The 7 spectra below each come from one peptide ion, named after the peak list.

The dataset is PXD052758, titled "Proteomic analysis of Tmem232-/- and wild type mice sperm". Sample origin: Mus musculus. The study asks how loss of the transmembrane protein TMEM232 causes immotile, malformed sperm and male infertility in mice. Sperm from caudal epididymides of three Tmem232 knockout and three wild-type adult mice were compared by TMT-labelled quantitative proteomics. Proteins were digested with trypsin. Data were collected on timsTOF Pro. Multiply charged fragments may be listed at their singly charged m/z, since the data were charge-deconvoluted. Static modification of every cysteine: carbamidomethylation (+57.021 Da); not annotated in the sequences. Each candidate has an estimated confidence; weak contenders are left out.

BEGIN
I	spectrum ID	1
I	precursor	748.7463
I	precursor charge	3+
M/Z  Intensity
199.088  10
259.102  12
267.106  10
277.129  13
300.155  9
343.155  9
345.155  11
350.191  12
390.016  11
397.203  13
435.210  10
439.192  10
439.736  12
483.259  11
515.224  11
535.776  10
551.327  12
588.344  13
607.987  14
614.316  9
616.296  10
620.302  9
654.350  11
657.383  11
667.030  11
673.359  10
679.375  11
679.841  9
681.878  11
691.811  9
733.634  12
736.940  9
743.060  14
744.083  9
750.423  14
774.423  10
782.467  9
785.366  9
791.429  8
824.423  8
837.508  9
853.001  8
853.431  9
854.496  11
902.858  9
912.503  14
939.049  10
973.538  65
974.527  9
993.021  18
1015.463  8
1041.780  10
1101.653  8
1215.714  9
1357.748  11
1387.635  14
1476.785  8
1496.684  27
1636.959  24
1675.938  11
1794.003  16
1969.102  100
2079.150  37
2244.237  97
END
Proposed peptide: FQFNAFKFLKHLNSVYLK [0.90]
Bond coverage: 6 of 17
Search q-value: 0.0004
Observed mass: 2243.217 Da
Labelled peaks:
y(9)++	551.327
y(12)-NH3++	736.940
p-NH3+++	743.060
b(14)-NH3++	853.431
y(14)++	854.496
y(8)	973.538
b(16)++	993.021
y(9)	1101.653
y(13)	1636.959
y(16)	1969.102
y(17)-H2O	2079.150
p	2244.237

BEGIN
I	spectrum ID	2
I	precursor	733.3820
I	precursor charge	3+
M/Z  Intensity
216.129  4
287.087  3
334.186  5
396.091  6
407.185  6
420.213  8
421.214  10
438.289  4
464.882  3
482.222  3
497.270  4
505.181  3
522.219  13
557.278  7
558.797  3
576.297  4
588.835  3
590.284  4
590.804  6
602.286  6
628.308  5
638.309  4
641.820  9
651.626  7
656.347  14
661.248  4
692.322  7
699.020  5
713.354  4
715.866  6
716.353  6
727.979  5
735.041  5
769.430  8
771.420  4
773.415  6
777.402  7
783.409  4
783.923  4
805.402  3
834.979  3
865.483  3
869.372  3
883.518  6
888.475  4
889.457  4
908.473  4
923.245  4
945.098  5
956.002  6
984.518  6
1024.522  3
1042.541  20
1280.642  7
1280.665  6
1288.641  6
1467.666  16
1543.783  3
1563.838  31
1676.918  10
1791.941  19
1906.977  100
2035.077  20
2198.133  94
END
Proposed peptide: YKDDIGILTHCLLVHASSR [0.99]
Bond coverage: 13 of 18
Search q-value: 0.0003
Observed mass: 2197.124 Da
Labelled peaks:
b(3)	407.185
y(4)	420.213
b(4)	522.219
y(5)	557.278
y(6)	656.347
b(6)	692.322
y(7)	769.430
y(14)-H2O++	773.415
b(7)	805.402
y(8)-NH3	865.483
y(9)-H2O	1024.522
y(9)	1042.541
y(11)	1280.642
y(14)	1563.838
y(15)	1676.918
y(16)	1791.941
y(17)	1906.977
y(18)	2035.077
p	2198.133

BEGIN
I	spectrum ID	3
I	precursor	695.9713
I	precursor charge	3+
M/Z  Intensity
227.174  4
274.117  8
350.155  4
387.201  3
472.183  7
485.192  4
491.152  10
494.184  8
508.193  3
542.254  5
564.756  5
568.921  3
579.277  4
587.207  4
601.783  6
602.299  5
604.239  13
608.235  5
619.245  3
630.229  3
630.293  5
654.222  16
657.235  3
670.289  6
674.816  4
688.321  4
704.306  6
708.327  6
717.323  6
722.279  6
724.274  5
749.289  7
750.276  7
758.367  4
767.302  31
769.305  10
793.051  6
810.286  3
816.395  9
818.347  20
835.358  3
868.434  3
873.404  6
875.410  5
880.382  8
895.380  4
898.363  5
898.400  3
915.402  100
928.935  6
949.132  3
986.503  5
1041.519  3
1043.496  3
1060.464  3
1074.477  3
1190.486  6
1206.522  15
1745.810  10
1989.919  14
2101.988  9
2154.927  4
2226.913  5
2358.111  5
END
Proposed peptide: ICDTNYIQYPNYCSFK [0.90]
Bond coverage: 6 of 15
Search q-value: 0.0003
Observed mass: 2084.892 Da
Labelled peaks:
b(4)-H2O	472.183
internal-CDTN	491.152
internal-DTNY	494.184
b(5)-NH3	587.207
b(5)	604.239
y(5)	704.306
b(6)-H2O	749.289
b(6)-NH3	750.276
b(6)	767.302
y(6)	818.347
b(7)	880.382
y(7)	915.402
y(9)	1206.522

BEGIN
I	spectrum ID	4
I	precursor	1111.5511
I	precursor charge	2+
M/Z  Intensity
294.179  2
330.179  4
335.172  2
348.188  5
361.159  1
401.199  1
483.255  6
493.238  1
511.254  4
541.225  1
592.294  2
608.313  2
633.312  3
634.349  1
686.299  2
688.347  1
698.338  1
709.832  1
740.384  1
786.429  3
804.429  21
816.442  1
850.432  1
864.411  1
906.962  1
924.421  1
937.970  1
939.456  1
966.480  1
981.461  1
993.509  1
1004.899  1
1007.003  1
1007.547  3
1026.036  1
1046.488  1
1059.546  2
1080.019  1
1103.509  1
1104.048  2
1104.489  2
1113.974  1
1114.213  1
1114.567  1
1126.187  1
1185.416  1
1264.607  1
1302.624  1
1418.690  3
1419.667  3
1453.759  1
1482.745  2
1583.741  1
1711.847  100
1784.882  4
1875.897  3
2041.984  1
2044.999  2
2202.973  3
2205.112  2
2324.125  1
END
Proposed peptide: FSLYPPVPGQESSLQWAGMK [0.90]
Bond coverage: 8 of 19
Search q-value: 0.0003
Observed mass: 2221.088 Da
Labelled peaks:
internal-PPV	294.179
b(3)-H2O	330.179
y(3)	335.172
b(3)	348.188
b(4)-H2O	493.238
b(4)	511.254
y(5)	592.294
b(5)	608.313
y(13)++	709.832
b(7)-H2O	786.429
b(7)	804.429
y(17)++	937.970
y(11)	1264.607
b(12)	1302.624
y(13)	1418.690
y(16)	1711.847

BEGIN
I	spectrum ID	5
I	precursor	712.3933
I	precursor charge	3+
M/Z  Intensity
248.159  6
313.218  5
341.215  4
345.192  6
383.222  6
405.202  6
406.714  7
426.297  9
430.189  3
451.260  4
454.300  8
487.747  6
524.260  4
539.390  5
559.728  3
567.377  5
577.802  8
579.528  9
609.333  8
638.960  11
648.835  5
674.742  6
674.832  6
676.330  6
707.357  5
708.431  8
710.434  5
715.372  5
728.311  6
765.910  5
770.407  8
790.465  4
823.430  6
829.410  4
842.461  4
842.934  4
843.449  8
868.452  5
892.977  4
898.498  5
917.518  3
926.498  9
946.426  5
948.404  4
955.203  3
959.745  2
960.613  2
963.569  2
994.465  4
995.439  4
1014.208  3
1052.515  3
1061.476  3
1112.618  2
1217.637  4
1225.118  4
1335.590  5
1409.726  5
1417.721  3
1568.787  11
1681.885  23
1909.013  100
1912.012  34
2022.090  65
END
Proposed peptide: ILGGLLSTYHLSGDSLFLTK [0.90]
Bond coverage: 9 of 19
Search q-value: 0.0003
Observed mass: 2134.158 Da
Labelled peaks:
y(2)	248.159
b(4)	341.215
b(5)	454.300
a(6)	539.390
b(6)	567.377
y(11)++	609.333
y(6)	708.431
y(17)++	926.498
y(11)	1217.637
b(14)-H2O	1409.726
y(14)	1568.787
y(15)	1681.885
y(18)	1909.013
y(19)	2022.090

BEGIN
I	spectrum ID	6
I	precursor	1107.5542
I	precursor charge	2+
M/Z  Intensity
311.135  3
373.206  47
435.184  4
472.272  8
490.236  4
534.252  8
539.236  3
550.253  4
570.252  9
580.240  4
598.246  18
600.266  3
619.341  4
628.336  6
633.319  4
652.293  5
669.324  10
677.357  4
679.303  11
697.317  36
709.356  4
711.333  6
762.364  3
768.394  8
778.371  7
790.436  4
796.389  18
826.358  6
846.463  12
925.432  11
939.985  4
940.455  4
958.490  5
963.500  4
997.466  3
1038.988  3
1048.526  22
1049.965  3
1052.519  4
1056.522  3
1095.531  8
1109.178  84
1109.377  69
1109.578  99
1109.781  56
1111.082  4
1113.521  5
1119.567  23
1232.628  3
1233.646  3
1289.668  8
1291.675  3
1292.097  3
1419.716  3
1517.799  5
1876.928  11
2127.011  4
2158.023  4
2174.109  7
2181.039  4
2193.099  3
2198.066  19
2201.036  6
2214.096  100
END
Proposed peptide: YFSEAVVEGLASDGGLFVPEK [0.99]
Bond coverage: 12 of 20
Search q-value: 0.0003
Observed mass: 2213.094 Da
Labelled peaks:
b(2)	311.135
y(3)	373.206
internal-FSEA	435.184
y(4)	472.272
a(5)	570.252
b(5)-H2O	580.240
b(5)	598.246
y(5)	619.341
a(6)	669.324
b(6)-H2O	679.303
b(6)	697.317
b(7)-H2O	778.371
b(7)	796.389
y(8)	846.463
b(8)	925.432
y(10)	1048.526
b(10)	1095.531
y(11)	1119.567
y(12)	1232.628
y(13)	1289.668
y(15)	1517.799
p	2214.096

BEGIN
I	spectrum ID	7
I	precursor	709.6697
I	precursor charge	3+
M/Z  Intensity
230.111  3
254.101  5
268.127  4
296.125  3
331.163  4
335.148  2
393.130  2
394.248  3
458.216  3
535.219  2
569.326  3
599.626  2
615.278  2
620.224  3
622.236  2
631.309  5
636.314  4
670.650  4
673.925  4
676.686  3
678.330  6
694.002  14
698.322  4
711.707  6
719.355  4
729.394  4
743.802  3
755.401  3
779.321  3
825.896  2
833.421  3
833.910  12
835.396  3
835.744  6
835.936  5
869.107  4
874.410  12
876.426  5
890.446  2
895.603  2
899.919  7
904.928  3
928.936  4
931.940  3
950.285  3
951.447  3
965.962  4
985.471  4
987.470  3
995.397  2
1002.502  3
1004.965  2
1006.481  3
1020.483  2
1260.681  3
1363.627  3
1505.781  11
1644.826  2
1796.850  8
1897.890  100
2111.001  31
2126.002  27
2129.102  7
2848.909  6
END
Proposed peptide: TQTMCGSVFIKPIEAECR [0.90]
Bond coverage: 8 of 17
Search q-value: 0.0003
Observed mass: 2125.987 Da
Labelled peaks:
b(2)	230.111
b(3)	331.163
y(2)	335.148
y(4)	535.219
b(5)	622.236
y(14)++	833.421
y(7)	874.410
y(8)-NH3	985.471
b(9)-NH3	995.397
y(8)	1002.502
y(17)-NH3++	1004.965
y(13)	1505.781
y(15)	1796.850
y(16)	1897.890